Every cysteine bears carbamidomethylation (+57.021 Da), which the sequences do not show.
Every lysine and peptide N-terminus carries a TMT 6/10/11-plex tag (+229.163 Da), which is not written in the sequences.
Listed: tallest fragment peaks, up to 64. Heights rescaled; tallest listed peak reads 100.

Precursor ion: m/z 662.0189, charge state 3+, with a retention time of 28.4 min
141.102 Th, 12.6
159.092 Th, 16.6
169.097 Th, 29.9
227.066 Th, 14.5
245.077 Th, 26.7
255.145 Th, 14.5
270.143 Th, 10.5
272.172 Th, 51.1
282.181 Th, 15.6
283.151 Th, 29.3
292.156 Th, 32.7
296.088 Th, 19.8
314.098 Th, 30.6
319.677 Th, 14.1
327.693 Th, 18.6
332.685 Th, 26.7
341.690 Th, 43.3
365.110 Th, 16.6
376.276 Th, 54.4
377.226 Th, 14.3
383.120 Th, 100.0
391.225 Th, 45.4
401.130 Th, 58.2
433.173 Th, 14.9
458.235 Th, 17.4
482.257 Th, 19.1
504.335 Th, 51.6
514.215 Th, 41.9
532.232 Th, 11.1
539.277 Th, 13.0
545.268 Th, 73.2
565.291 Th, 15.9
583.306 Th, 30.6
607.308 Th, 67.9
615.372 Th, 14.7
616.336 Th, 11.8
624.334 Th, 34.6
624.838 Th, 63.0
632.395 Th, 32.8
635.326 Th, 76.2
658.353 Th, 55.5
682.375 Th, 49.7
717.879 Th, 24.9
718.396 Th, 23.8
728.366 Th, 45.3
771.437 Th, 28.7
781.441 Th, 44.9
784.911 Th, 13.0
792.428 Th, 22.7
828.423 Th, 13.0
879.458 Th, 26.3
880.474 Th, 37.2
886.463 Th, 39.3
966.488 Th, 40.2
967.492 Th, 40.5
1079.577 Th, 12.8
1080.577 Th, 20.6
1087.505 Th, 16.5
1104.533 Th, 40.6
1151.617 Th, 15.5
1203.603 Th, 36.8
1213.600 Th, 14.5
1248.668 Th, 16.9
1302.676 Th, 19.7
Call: DHTVVVW(+31.99)DLLSGEPR
How sure: good, 90%
Modifications: dioxidation on W7 | Calculated monoisotopic mass: 1983.0264 Da | Share of listed intensity explained: 44% | Bonds covered: 11 of 14 | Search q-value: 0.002 | Source protein: Ion transport domain-containing protein (CHLRE_10g434600v5, A0A2K3DA34) | Location: 204-218 | Precursor neutral mass: 1983.035 Da | Residues the ladder does not order: D1-H2, G12-E13, P14-R15
Fragment matches:
141.102 Th, 12.6 [unassigned]
159.092 Th, 16.6 [immonium W]
169.097 Th, 29.9 [unassigned]
227.066 Th, 14.5 [unassigned]
245.077 Th, 26.7 [unassigned]
255.145 Th, 14.5 [y2-17]
270.143 Th, 10.5 [unassigned]
272.172 Th, 51.1 [y2]
282.181 Th, 15.6 [unassigned]
283.151 Th, 29.3 [b3-18(2+)]
292.156 Th, 32.7 [b3(2+)]
296.088 Th, 19.8 [unassigned]
314.098 Th, 30.6 [unassigned]
319.677 Th, 14.1 [unassigned]
327.693 Th, 18.6 [unassigned]
332.685 Th, 26.7 [b4-18(2+)]
341.690 Th, 43.3 [b4(2+)]
365.110 Th, 16.6 [unassigned]
376.276 Th, 54.4 [unassigned]
377.226 Th, 14.3 [unassigned]
383.120 Th, 100.0 [unassigned]
391.225 Th, 45.4 [b5(2+)]
401.130 Th, 58.2 [unassigned]
433.173 Th, 14.9 [VW(+31.99)D internal]
458.235 Th, 17.4 [y4]
482.257 Th, 19.1 [b2]
504.335 Th, 51.6 [unassigned]
514.215 Th, 41.9 [unassigned]
532.232 Th, 11.1 [unassigned]
539.277 Th, 13.0 [unassigned]
545.268 Th, 73.2 [y5]
565.291 Th, 15.9 [b3-18]
583.306 Th, 30.6 [b3]
607.308 Th, 67.9 [b8(2+)]
615.372 Th, 14.7 [unassigned]
616.336 Th, 11.8 [unassigned]
624.334 Th, 34.6 [unassigned]
624.838 Th, 63.0 [unassigned]
632.395 Th, 32.8 [unassigned]
635.326 Th, 76.2 [unassigned]
658.353 Th, 55.5 [y6]
682.375 Th, 49.7 [b4]
717.879 Th, 24.9 [unassigned]
718.396 Th, 23.8 [unassigned]
728.366 Th, 45.3 [unassigned]
771.437 Th, 28.7 [y7]
781.441 Th, 44.9 [b5]
784.911 Th, 13.0 [unassigned]
792.428 Th, 22.7 [unassigned]
828.423 Th, 13.0 [unassigned]
879.458 Th, 26.3 [unassigned]
880.474 Th, 37.2 [unassigned]
886.463 Th, 39.3 [y8]
966.488 Th, 40.2 [unassigned]
967.492 Th, 40.5 [unassigned]
1079.577 Th, 12.8 [unassigned]
1080.577 Th, 20.6 [b7-18]
1087.505 Th, 16.5 [y9-17]
1104.533 Th, 40.6 [y9]
1151.617 Th, 15.5 [unassigned]
1203.603 Th, 36.8 [y10]
1213.600 Th, 14.5 [b8]
1248.668 Th, 16.9 [unassigned]
1302.676 Th, 19.7 [y11]

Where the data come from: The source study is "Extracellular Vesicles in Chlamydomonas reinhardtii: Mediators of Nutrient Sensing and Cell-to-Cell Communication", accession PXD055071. Species of origin: Chlamydomonas reinhardtii. Sample details: material: extracellular vesicles from culture medium. The digest was prepared with trypsin. Tandem mass spectra were obtained on Orbitrap Fusion by means of HCD fragmentation.